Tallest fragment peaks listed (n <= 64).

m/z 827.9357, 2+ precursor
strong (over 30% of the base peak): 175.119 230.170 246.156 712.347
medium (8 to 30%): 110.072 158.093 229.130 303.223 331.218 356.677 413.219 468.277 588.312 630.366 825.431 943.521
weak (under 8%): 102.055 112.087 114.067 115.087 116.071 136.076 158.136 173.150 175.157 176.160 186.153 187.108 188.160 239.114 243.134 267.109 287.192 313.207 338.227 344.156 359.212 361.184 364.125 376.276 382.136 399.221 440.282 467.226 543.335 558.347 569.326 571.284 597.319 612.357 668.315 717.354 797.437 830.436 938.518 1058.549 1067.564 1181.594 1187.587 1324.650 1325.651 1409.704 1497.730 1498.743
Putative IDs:
  [+229.1629]-THEDILENLDAR, probability 99%
Molecular formula: C67[13C]4H116N19[15N]O25
Calculated monoisotopic mass: 1653.8525 Da
Protein: 3-mercaptopyruvate sulfurtransferase (Mpst, Q99J99)
Location: 165-176
Protein's organism: Mus musculus
Observed mass: 1653.857 Da
Stretches of unproven order: none
Assigned peaks:
246.156  y2
230.170  whole tag
712.347  b4
175.119  y1
110.072  imm. H
331.218  b1
943.521  y8
303.223  a1
158.093  y1-NH3
468.277  b2
825.431  b5
588.312  y5
229.130  y2-NH3
597.319  b3
440.282  a2
382.136  int(HED)
1058.549  y9
267.109  int(HE)
938.518  b6
112.087  imm. R-NH3
1187.587  y10
830.436  y7
1325.651  y11 iso1
344.156  y3-NH3
1067.564  b7
239.114  int(HE-CO)
361.184  y3
102.055  imm. E
243.134  int(LE)
571.284  y5-NH3
569.326  a3
717.354  y6
797.437  a5
1181.594  b8
364.125  int(HED-H2O)
1324.650  y11
1409.704  b10

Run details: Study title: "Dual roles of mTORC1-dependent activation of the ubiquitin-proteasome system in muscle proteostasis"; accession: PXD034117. organism=Mus musculus. Conditions of this sample: material: skeletal muscle. enzyme=trypsin. Analysis was carried out on Q Exactive HF.